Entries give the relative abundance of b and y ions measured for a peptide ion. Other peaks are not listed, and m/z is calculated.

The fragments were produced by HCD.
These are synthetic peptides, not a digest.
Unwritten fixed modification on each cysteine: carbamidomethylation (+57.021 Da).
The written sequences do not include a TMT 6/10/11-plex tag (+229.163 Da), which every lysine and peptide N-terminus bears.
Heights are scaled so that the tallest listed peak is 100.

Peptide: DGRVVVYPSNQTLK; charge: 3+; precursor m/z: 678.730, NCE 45
279.664 85 b3²⁺
329.198 25 b4²⁺
345.197 45 b1
376.276 100 y1
378.732 44 b5²⁺
402.219 10 b2
428.266 25 b6²⁺
489.360 50 y2
509.798 14 b7²⁺
558.320 23 b3
590.407 28 y3
601.840 3 b9²⁺
657.388 10 b4
658.862 6 b10²⁺
718.466 6 y4
756.457 14 b5
832.509 3 y5
855.525 9 b6
919.541 4 y6
1016.594 3 y7
1018.588 8 b7
1316.716 2 b10

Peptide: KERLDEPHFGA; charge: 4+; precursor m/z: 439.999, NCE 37
147.076 7 y2
291.529 3 b3³⁺
294.145 5 y3
294.218 2 b1²⁺
358.739 4 b2²⁺
367.566 100 b5³⁺
410.580 34 b6³⁺
431.204 2 y4
436.790 4 b3²⁺
442.931 61 b7³⁺
488.617 7 b8³⁺
493.332 2 b4²⁺
550.845 44 b5²⁺
615.366 18 b6²⁺
663.893 16 b7²⁺

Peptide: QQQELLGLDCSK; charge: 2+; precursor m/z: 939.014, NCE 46
358.229 100 b1
376.276 25 y1
463.308 18 y2
486.287 59 b2
614.346 50 b3
623.338 32 y3
738.365 10 y4
743.389 79 b4
851.449 4 y5
856.473 21 b5
908.471 11 y6
969.557 6 b6
1021.555 5 y7
1026.578 4 b7
1134.639 2 y8

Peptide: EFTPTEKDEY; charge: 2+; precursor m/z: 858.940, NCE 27
359.213 38 b1
506.281 33 b2
607.329 60 b3
646.369 17 b7²⁺
703.882 100 b8²⁺
704.382 74 b4
768.403 57 b9²⁺
783.409 21 y4
805.429 7 b5
912.451 9 y5
934.472 16 b6
1013.499 4 y6
1110.552 82 y7
1211.599 27 y8
1358.668 34 y9